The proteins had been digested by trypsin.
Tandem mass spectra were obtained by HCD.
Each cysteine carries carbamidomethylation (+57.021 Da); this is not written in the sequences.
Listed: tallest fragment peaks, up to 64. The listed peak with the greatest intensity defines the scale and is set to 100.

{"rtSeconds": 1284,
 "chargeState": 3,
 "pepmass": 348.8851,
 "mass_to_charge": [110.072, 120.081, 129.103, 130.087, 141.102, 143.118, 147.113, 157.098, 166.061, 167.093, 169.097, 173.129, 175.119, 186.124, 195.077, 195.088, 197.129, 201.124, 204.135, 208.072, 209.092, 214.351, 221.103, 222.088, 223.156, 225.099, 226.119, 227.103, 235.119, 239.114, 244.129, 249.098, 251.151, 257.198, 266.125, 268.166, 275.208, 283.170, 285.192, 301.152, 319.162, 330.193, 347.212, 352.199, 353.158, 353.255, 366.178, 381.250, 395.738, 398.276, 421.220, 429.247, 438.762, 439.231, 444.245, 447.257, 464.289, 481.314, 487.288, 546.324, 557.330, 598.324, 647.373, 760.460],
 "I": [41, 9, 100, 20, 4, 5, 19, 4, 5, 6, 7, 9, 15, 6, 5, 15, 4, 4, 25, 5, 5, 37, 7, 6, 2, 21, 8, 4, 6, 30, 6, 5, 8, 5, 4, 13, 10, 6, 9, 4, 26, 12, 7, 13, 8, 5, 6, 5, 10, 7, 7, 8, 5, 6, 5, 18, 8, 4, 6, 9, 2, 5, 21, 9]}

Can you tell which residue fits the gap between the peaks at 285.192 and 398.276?
Observed 113.084, residue mass 113.084, matched to leucine or isoleucine (L/I).

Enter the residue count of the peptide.
Peptide length = 10 residues.

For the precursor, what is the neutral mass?
Mass (neutral) 1043.633 Da, computed as (m/z − 1.00728) × 3.

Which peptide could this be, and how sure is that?
KGVITVKDGK, secure

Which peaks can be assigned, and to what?
y1-H2O = 129.103 | y1-NH3 = 130.087 | y1 = 147.113 | b2-NH3 = 169.097 | b2 = 186.124 | y2 = 204.135 | a3 = 257.198 | b3-NH3 = 268.166 | b3 = 285.192 | y3-H2O = 301.152 | y3 = 319.162 | b4-NH3 = 381.250 | b4 = 398.276 | y4-H2O = 429.247 | internal-TVKD = 444.245 | y4 = 447.257 | b5-H2O = 481.314 | y5 = 546.324 | y6 = 647.373 | y7 = 760.460

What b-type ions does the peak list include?
b2, b3 and b4.

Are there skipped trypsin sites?
Yes: after K1 and K7 (2 in all).

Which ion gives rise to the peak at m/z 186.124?
That's b2 at m/z 186.124, in other words the first 2 residues (KG), charge 1+.

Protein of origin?
60 kDa heat shock protein, mitochondrial (HSPD1, P10809, Homo sapiens), residues 196 to 205; the same sequence is also encoded elsewhere (other genes: 1).